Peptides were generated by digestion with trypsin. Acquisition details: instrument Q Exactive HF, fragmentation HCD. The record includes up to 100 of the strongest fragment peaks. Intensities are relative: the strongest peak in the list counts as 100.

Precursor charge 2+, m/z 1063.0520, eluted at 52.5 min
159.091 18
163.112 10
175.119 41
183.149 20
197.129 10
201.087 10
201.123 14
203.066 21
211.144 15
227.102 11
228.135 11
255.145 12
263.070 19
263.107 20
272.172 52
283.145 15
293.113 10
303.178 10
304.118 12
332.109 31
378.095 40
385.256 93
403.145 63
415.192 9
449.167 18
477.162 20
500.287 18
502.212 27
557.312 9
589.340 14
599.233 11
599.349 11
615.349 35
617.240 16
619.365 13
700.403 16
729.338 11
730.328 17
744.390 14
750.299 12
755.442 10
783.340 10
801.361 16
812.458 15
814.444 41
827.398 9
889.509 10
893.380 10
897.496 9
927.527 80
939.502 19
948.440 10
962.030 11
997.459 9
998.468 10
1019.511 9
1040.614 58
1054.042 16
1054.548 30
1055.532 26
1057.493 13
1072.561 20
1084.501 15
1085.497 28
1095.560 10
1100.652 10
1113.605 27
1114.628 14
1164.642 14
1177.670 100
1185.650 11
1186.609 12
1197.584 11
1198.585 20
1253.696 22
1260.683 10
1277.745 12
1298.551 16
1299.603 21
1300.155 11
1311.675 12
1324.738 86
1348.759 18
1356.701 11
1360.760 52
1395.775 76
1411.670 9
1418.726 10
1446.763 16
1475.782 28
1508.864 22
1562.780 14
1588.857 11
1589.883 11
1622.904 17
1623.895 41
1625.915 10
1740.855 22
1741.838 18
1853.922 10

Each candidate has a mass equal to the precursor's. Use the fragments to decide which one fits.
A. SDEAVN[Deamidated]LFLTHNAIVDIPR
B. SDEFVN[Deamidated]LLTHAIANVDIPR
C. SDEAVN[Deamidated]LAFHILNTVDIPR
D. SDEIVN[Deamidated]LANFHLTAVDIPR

Choice C, SDEAVN[Deamidated]LAFHILNTVDIPR. Matches (b and y ions) = 19 for A, 11 for B, 31 for C and 11 for D.

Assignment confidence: 0.99
Peak assignments:
* 1177.67 = y10
* 385.26 = y3
* 1324.74 = y11
* 927.53 = y8
* 1395.78 = y12
* 403.15 = b4
* 1040.61 = y9
* 272.17 = y2
* 175.12 = y1
* 814.44 = y7
* 1623.90 = y14
* 332.11 = b3
* 1054.55 = prec-NH3²⁺
* 1085.50 = b10
* 502.21 = b5
* 1508.86 = y13
* 1740.86 = b16
* 203.07 = b2
* 1198.59 = b11
* 183.15 = int(IP-CO)
* 500.29 = y4
* 730.33 = b7
* 617.24 = b6
* 801.36 = b8
* 1054.04 = prec-H2O²⁺
* 700.40 = y6
* 211.14 = int(IP)
* 812.46 = y14²⁺
* 589.34 = y10²⁺
* 201.12 = int(TV)
* 1057.49 = a10
* 304.12 = a3
* 255.15 = y2-NH3
* 1311.68 = b12
* 599.23 = b6-H2O
* 962.03 = y17²⁺
* 228.14 = int(LN)
* 599.35 = y5
* 201.09 = int(EA)
* 783.34 = b8-H2O
* 1853.92 = b17
* 948.44 = b9
* 897.50 = y16²⁺